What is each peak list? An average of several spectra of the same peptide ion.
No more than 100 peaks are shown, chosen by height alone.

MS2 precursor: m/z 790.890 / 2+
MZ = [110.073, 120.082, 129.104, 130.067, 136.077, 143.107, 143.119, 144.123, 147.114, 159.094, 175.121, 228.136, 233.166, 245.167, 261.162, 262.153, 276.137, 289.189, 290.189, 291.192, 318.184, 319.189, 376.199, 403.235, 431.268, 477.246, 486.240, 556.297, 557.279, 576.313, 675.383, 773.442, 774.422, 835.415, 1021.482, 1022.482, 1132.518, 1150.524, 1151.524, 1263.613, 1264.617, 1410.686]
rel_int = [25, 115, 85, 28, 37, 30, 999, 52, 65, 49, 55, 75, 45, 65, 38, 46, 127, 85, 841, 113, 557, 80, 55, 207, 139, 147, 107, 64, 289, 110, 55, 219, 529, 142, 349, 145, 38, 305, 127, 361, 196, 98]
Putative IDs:
#1 (+57.02)-IFLEGEC(+57.02)VVTNSR | secure
Calculated mass: 1579.7664 Da; Intensity explained: 71%; Backbone bonds with an ion: 11 of 12; Protein: UDP-N-acetyl-D-mannosamine dehydrogenase (wecC, P27829); Protein's organism: Escherichia coli
Fragment ions: 120.08 imm. F, 143.12 a1, 144.12 a1+i, 175.12 y1, 233.17 internal-FL-CO, 261.16 internal-FL, 262.15 y2, 290.19 a2, 291.19 a2+i, 318.18 b2, 319.19 b2+i, 376.20 y3, 431.27 b3, 477.25 y4, 576.31 y5, 675.38 y6, 835.42 y7, 1021.48 y9, 1022.48 y9+i, 1132.52 y10-H2O, 1150.52 y10, 1151.52 y10+i, 1263.61 y11, 1264.62 y11+i, 1410.69 y12

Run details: Sample species: Escherichia coli. Fragmented by HCD.